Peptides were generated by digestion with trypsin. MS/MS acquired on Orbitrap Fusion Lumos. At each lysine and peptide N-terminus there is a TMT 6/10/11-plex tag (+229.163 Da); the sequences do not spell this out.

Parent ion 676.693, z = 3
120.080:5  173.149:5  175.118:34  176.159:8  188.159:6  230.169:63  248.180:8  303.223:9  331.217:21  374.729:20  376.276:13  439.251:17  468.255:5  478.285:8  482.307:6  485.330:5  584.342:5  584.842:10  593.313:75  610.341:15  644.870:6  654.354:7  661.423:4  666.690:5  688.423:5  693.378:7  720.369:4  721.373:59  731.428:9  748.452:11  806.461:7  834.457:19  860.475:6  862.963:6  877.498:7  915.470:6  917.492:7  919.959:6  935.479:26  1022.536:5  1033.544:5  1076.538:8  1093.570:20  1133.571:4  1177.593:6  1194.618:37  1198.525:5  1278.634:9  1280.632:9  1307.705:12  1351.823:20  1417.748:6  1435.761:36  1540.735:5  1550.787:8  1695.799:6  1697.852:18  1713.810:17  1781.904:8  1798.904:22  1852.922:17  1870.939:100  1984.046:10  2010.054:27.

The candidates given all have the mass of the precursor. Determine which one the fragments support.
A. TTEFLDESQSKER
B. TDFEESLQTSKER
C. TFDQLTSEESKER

C
The b and y ions that match come to 8 for A, 10 for B and 21 for C.

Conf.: 99%
What each peak is:
  120.080 imm F
  175.118 y1
  230.169 whole tag
  303.223 a1
  331.217 b1
  374.729 y4++
  439.251 y5++
  478.285 b2
  593.313 b3
  654.354 y9++
  661.423 y3
  693.378 a4
  721.373 b4
  731.428 y4-NH3
  748.452 y4
  806.461 a5
  834.457 b5
  860.475 y5-NH3
  862.963 b11++
  877.498 y5
  917.492 b6-H2O
  1022.536 b7
  1076.538 y7-NH3
  1093.570 y7
  1133.571 b8-H2O
  1177.593 y8-NH3
  1194.618 y8
  1280.632 b9
  1307.705 y9
  1417.748 y10-H2O
  1435.761 y10
  1550.787 y11
  1697.852 y12